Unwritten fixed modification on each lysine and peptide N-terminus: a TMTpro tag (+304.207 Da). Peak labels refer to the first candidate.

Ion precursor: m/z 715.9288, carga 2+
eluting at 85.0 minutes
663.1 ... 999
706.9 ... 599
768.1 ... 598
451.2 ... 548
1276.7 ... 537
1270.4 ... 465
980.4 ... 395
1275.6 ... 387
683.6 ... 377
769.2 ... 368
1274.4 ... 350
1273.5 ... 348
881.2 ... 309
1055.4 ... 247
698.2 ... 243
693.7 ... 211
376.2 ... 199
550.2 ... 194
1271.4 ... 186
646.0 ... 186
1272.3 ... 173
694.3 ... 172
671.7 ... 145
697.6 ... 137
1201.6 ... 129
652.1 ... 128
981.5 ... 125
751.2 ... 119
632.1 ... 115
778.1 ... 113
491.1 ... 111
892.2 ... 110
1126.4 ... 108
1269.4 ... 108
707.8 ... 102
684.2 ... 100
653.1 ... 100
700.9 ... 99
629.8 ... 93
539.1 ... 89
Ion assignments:
451.2,y1
550.2,y2
663.1,y3
892.2,y5
1055.4,y6
376.2,b1
539.1,b2
768.1,b4
881.2,b5
980.4,b6
751.2,b4-NH3
706.9,p-H2O(2+)
769.2,b4 isotope
981.5,b6 isotope
Top hit: AYNDIVK - 99%
PTMs: only the fixed ones; Formula: C53[13C]14H109N11[15N]4O18; Calculated monoisotopic mass: 1429.8426 Da; Precursor error: +0.3 ppm; Matched intensity: 48%; Bond coverage: 5 of 6; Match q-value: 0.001; Stretches of unproven order: N3-D4

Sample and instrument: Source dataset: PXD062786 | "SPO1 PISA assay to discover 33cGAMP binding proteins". The material is from Bacillus phage SPO1. Experimental condition: material: phage-infected cell lysate; extract: soluble protein after heat treatment (PISA); multiplexed conditions: buffer control, 3′3′-cGAMP 200 µM, 3′3′-cGG 200 µM; heat gradient 48–58 °C. enzyme=trypsin. Precursors were fragmented using CID; instrument: Orbitrap Eclipse. Fragments were measured at unit resolution, so match them within 0.5 m/z.